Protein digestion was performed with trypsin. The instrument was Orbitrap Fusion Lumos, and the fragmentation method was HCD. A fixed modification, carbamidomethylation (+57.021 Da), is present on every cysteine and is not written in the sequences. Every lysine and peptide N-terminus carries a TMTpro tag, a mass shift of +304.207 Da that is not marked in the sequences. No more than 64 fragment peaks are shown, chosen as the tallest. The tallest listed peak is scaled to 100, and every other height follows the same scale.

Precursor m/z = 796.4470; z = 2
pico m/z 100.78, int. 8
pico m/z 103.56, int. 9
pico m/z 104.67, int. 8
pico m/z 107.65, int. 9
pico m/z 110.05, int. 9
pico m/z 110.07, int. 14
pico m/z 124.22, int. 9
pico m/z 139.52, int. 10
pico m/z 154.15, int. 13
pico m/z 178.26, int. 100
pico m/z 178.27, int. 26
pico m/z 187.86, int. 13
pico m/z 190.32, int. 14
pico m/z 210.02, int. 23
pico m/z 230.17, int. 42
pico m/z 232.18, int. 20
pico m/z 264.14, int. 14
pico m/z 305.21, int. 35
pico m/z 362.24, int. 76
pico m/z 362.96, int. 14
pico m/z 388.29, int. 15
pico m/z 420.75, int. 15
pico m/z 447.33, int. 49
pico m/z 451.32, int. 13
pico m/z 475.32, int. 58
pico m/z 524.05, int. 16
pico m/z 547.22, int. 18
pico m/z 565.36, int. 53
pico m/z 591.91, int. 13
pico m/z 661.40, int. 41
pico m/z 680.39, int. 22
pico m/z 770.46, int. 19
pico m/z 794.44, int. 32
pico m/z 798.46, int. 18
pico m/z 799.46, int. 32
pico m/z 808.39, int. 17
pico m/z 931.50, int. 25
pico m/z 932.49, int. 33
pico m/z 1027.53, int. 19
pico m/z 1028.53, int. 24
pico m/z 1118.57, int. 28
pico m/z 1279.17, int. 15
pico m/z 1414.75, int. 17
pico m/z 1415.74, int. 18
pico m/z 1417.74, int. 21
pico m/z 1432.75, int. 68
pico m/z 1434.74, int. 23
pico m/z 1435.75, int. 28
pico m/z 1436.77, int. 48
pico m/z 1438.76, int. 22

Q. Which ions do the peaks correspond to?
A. 451.32: y1 +K; 565.36: y2 +N; 680.39: y3 +D; 794.44: y4 +N; 931.50: y5 +H; 362.24: b1 +G; 475.32: b2 +I; 661.40: b3 +W; 798.46: b4 +H; 1027.53: b6 +ND; 447.33: a2; 770.46: a4; 110.07: imm H; 305.21: whole tag; 1028.53: b6 iso1

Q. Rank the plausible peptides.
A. GIWHNDNK, probability 99%

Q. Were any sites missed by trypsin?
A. No.